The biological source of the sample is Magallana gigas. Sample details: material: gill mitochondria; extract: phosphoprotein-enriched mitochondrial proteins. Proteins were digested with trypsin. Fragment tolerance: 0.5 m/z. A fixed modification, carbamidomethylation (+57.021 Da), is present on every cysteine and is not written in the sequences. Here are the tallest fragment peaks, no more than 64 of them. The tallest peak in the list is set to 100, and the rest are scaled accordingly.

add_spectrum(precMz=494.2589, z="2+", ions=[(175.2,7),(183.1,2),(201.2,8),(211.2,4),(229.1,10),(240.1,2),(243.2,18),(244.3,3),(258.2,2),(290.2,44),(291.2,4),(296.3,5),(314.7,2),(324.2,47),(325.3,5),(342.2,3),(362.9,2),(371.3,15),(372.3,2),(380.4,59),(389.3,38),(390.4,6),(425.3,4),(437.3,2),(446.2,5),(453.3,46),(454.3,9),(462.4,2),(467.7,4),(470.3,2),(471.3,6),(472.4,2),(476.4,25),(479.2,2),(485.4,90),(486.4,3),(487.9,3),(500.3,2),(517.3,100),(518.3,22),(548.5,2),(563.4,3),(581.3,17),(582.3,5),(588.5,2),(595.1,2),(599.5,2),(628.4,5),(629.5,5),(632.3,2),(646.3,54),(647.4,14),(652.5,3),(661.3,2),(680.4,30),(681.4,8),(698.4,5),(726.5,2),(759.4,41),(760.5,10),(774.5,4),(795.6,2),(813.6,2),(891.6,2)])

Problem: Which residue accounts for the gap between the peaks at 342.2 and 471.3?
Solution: The step is 129.1; glutamate (E) has residue mass 129.0 and matches it.

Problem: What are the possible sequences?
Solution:
1) EVLEQVDR, probability 99%

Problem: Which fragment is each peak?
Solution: {"y1": 175.2, "a2": 201.2, "b2-H2O": 211.2, "b2": 229.1, "y2": 290.2, "b3": 342.2, "y3-H2O or y6-H2O²⁺": 371.3, "y6²⁺": 380.4, "y3": 389.3, "y3 13C": 390.4, "b4-H2O": 453.3, "b4-H2O 13C": 454.3, "b4": 471.3, "b4 13C": 472.4, "p-H2O²⁺": 485.4, "y4": 517.3, "y4 13C": 518.3, "b5-H2O": 581.3, "y5-H2O": 628.4, "y5": 646.3, "y5 13C": 647.4, "b6-H2O": 680.4, "b6": 698.4, "y6": 759.4, "y6 13C": 760.5}